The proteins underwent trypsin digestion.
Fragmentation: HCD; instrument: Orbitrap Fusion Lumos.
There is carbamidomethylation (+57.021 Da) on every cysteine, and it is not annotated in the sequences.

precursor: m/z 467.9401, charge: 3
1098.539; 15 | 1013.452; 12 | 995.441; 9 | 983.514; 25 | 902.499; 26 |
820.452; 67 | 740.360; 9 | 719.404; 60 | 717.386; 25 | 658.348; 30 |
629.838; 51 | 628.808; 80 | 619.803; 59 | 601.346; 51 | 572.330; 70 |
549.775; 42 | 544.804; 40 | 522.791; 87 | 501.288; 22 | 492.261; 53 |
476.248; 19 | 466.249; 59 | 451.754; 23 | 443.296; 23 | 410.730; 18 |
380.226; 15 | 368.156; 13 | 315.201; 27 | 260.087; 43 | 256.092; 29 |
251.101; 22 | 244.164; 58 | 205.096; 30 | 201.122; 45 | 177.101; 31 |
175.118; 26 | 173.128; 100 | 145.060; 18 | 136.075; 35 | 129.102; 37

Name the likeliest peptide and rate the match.
1) TVLSVGKQDLVSR (0.99)

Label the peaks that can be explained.
y1 = 175.118, y6 = 717.386, y8 = 902.499, y8^2 = 451.754, y9^2 = 501.288, y10^2 = 544.804, y11^2 = 601.346, b2 = 201.122, a2 = 173.128
Likely also present: FGTDYTFEKAPK (3+), giving b2 = 205.096, y2 = 244.164, y3 = 315.201, y4 = 443.296, y6 = 719.404, y7 = 820.452, y8 = 983.514, y9 = 1098.539